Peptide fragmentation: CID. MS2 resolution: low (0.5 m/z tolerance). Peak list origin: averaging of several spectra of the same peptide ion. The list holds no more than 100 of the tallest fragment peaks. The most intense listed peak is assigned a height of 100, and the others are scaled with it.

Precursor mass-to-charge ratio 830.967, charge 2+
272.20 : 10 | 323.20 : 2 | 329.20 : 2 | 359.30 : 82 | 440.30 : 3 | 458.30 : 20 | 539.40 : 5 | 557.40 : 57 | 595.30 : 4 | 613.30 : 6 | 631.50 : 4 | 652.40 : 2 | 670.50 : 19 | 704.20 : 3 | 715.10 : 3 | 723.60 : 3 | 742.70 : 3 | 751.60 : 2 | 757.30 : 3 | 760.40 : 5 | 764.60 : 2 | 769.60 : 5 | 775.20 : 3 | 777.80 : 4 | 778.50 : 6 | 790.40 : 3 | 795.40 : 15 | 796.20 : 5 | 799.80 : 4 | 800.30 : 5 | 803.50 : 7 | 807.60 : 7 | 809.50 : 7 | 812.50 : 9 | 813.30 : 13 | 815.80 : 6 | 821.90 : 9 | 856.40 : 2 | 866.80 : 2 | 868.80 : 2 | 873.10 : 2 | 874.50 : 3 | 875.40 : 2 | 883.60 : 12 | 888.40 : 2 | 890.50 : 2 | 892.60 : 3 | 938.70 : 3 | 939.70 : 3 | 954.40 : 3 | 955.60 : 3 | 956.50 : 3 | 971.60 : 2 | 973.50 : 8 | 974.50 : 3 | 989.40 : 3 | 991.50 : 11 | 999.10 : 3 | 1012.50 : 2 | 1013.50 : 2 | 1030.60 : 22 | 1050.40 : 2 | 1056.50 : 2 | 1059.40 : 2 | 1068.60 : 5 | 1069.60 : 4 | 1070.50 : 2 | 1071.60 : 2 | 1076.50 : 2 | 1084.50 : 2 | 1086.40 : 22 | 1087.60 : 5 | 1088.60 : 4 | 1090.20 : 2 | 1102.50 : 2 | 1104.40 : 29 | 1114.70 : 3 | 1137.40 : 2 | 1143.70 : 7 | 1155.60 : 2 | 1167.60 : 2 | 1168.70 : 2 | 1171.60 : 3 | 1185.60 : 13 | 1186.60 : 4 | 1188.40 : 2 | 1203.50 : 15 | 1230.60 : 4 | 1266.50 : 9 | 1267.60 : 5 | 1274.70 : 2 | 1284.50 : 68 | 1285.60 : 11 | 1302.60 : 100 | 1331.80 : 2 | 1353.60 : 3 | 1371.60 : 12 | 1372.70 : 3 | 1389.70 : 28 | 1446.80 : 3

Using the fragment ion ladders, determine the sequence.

The precursor, m/z 830.967 with charge state 2+, has neutral mass 1659.919 Da.

y ladder, read from the C-terminal end, beginning with water plus a proton (19.018):
y2 272.20: +253.18 = maybe P + R; order not shown
y3 359.30: +87.10 = S
y4 458.30: +99.00 = V
y5 557.40: +99.10 = V
y6 670.50: +113.10 = L/I
y7 769.60: +99.10 = V
y8 883.60: +114.00 = N
y9 1030.60: +147.00 = F
y10 1143.70: +113.10 = L/I
y11 1230.60: +86.90 = S
y12 1331.80: +101.20 = T
y13 1446.80: +115.00 = D
Difference between MH+ and the last y ion: 214.13 = maybe D + V, or L/I + T; order not shown

b ladder, starting at 1.007 for a proton, read from the N-terminus:
b 631.50: +630.49 = an unassigned stretch
b 778.50: +147.00 = F
b 892.60: +114.10 = N
b 991.50: +98.90 = V
b 1104.40: +112.90 = L/I
b 1203.50: +99.10 = V
b 1302.60: +99.10 = V
b 1389.70: +87.10 = S
Delta (MH+ - H2O - last b): 253.22 = maybe P + R; order not shown

From these steps alone: [214.13 Da]DTSLFNVLVVS[253.18 Da]. Mass does not tell L from I, so L stands for either.

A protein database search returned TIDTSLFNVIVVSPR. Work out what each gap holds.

214.13: TI, 214.132 by calculation
253.18: PR, 253.154 by calculation
Peptide mass: 1659.920 Da (calculated).

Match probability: 0.99
Peak identities: y(2)+ at 272.20, y(3)+ at 359.30, y(4)+ at 458.30, y(5)+ at 557.40, y(6)+ at 670.50, y(7)+ at 769.60, y(8)+ at 883.60, y(9)+ at 1030.60, y(10)+ at 1143.70, y(11)+ at 1230.60, y(12)+ at 1331.80, y(13)+ at 1446.80, b(6)+ at 631.50, b(7)+ at 778.50, b(8)+ at 892.60, b(9)+ at 991.50, b(10)+ at 1104.40, b(11)+ at 1203.50, b(12)+ at 1302.60, b(13)+ at 1389.70, y(4)-H2O+ at 440.30, y(5)-H2O+ at 539.40, y(6)-H2O+ at 652.40, b(6)-H2O+ at 613.30, b(7)-H2O+ at 760.40, b(8)-H2O+ at 874.50, b(9)-H2O+ at 973.50, b(10)-H2O+ at 1086.40, b(11)-H2O+ at 1185.60, b(13)-H2O+ at 1371.60, precursor-H2O++ at 821.90